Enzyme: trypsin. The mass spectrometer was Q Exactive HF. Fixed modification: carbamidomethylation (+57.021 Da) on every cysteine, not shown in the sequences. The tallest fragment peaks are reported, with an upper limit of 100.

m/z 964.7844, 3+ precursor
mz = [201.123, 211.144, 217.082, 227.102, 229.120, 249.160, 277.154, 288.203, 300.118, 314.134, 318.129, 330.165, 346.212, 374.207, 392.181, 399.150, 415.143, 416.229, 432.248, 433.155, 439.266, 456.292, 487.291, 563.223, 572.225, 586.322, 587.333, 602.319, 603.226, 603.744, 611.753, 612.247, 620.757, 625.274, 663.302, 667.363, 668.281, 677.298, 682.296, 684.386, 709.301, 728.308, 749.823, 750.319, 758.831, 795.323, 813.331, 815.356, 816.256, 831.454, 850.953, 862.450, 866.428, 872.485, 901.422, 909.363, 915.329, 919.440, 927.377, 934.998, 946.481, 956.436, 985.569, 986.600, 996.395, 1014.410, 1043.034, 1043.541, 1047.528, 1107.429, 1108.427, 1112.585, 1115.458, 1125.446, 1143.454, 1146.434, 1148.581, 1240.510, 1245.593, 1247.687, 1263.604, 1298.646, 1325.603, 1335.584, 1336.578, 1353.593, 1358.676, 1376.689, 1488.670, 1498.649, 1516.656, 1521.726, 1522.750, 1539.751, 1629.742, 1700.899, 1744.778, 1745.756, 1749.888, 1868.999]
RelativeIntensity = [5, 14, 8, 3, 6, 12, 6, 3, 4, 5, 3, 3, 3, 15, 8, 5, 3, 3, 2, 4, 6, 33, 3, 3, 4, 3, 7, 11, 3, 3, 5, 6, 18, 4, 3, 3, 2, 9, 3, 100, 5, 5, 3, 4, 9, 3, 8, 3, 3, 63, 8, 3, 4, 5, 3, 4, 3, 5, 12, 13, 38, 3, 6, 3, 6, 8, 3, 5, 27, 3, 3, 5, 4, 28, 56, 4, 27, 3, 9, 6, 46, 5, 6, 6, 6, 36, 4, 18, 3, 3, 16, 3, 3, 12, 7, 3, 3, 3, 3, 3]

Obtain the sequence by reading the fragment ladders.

The precursor has m/z 964.7844 and charge 3+, which gives a neutral mass of 2891.331 Da.

y series, read from the C-terminus, starting from water plus a proton (19.018):
y2 288.203: +269.185 = a gap that could be L/I + R
y4 456.292: +168.089 = a gap that could be A + P
y5 587.333: +131.041 = M
y6 684.386: +97.053 = P
y7 831.454: +147.068 = F
y8 946.481: +115.027 = D
y9 1047.528: +101.047 = T
y10 1148.581: +101.053 = T
y11 1263.604: +115.023 = D
y12 1376.689: +113.085 = L/I
y13 1539.751: +163.062 = Y
y15 1749.888: +210.137 = a gap that could be L/I + P
The whole peptide (MH+) lies 1142.45 above the last y ion, matching a gap, not read here

b series read N-terminus first; origin at a proton (1.007):
b2 229.120: +228.113 = a gap that could be D + L/I, or E + V, or M + P
b(n) 625.274: +396.154 = a gap, not read here
b(n) 682.296: +57.022 = G
b(n) 813.331: +131.035 = M
b(n) 927.377: +114.046 = N
b(n) 1014.410: +87.033 = S
b(n) 1143.454: +129.044 = E
b(n) 1240.510: +97.056 = P
b(n) 1353.593: +113.083 = L/I
b(n) 1516.656: +163.063 = Y
b(n) 1629.742: +113.086 = L/I
b(n) 1744.778: +115.036 = D

These steps get as far as [gap 228.113][gap 396.154]GMNSEPLYLDTTDFPM[gap 168.089][gap 269.185], leaving the gaps open. L stands for leucine or isoleucine, which have the same mass.

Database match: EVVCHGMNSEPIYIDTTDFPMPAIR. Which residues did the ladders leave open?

Gap 228.113 -> EV (228.111)
Gap 396.154 -> VC[+57.0215]H (396.158)
Gap 168.089 -> PA (168.090)
Gap 269.185 -> IR (269.185)
Calculated mass 2891.329 Da; observed 2891.331 Da.

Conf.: 0.99
Interpreted peaks: a2+ (201.123), internal PI (211.144), internal SE (217.082), internal EP (227.102), b2+ (229.120), internal IY-CO (249.160), internal IY (277.154), y2+ (288.203), internal DTT-H2O (300.118), internal SEP (314.134), internal DTT (318.129), internal IDT (330.165), internal PIY (374.207), internal YID (392.181), y7++ (416.229), internal DTTD (433.155), y4-NH3+ (439.266), y4+ (456.292), internal PIYI (487.291), b10-H2O++ (563.223), y5+ (587.333), internal PIYID (602.319), b11-H2O++ (611.753), b11-NH3++ (612.247), b11++ (620.757), b5+ (625.274), y6-NH3+ (667.363), b12++ (677.298), b6+ (682.296), y6+ (684.386), b13-H2O++ (749.823), b13-NH3++ (750.319), b13++ (758.831), b7-H2O+ (795.323), b7+ (813.331), y7+ (831.454), b8-H2O+ (909.363), b8+ (927.377), y8+ (946.481), b9-H2O+ (996.395), b9+ (1014.410), y9+ (1047.528), a10+ (1115.458), b10-H2O+ (1125.446), b10+ (1143.454), y10+ (1148.581), b11+ (1240.510), y11-H2O+ (1245.593), y11+ (1263.604), a12+ (1325.603), b12-H2O+ (1335.584), b12-H2O+ isotope (1336.578), b12+ (1353.593), y12-H2O+ (1358.676), y12+ (1376.689), a13+ (1488.670), b13-H2O+ (1498.649), b13+ (1516.656), y13+ (1539.751), b14+ (1629.742), b15+ (1744.778), y15+ (1749.888)